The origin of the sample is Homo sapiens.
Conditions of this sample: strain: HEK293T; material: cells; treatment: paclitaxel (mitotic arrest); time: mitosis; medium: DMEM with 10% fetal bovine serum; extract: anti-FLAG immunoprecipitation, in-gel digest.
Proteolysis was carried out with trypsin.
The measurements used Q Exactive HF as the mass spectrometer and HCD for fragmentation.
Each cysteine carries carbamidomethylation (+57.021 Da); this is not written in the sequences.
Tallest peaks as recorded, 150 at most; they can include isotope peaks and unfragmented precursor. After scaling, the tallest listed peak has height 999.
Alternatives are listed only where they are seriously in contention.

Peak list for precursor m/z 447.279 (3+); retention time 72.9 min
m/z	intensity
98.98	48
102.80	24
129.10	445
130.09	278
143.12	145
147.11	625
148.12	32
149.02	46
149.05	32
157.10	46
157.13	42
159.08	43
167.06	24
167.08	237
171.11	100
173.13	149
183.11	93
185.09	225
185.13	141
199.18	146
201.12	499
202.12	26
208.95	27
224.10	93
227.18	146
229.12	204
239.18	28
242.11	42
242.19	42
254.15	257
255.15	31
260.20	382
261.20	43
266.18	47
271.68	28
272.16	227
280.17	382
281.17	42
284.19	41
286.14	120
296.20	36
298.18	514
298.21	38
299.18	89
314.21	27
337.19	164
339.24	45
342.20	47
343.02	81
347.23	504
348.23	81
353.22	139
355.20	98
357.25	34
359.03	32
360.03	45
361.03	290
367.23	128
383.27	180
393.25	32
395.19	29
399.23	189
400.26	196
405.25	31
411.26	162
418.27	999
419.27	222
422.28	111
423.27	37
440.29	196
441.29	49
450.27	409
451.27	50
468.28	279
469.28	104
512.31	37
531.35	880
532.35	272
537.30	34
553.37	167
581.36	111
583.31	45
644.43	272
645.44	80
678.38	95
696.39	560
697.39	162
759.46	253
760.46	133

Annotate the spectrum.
{"147.11": "y1+ +K", "260.20": "y2+ +L", "347.23": "y3+ +S", "418.27": "y4+ +A", "531.35": "y5+ +L", "266.18": "y5++", "644.43": "y6+ +L", "759.46": "y7+ +D", "185.09": "b2+ +PS", "298.18": "b3+ +L", "411.26": "b4+ +L", "468.28": "b5+ +G", "581.36": "b6+ +L", "696.39": "b7+ +D", "129.10": "y1-H2O+", "130.09": "y1-NH3+", "242.19": "y2-H2O+", "400.26": "y4-H2O+", "201.12": "y4-NH3++", "314.21": "y6-NH3++", "167.08": "b2-H2O+", "280.17": "b3-H2O+", "393.25": "b4-H2O+", "450.27": "b5-H2O+", "678.38": "b7-H2O+", "157.10": "a2+", "383.27": "a4+", "440.29": "a5+", "553.37": "a6+", "143.12": "int(LG-CO)", "157.13": "int(LA-CO)", "159.08": "int(AS)", "171.11": "int(LG)", "185.13": "int(LA)", "199.18": "int(LL-CO)", "227.18": "int(LL)", "229.12": "int(LD)", "254.15": "int(LAS-H2O)", "272.16": "int(LAS)", "284.19": "int(LLG)", "286.14": "int(GLD)", "342.20": "int(LDL)", "399.23": "int(LGLD)", "148.12": "y1+ M+1", "255.15": "int(LAS-H2O) M+1", "261.20": "y2+ M+1", "281.17": "b3-H2O+ M+1", "299.18": "b3+ M+1", "348.23": "y3+ M+1", "419.27": "y4+ M+1", "441.29": "a5+ M+1", "451.27": "b5-H2O+ M+1", "469.28": "b5+ M+1", "532.35": "y5+ M+1", "645.44": "y6+ M+1", "697.39": "b7+ M+1", "760.46": "y7+ M+1"}

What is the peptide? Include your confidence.
PSLLGLDLLASLK (0.99)

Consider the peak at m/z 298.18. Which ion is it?
m/z 298.18 is due to b3+, that is, the first 3 residues (PSL), charge 1+.

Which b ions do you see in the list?
b2, b3, b4, b5, b6 and b7.

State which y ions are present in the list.
y1, y2, y3, y4, y5, y6 and y7.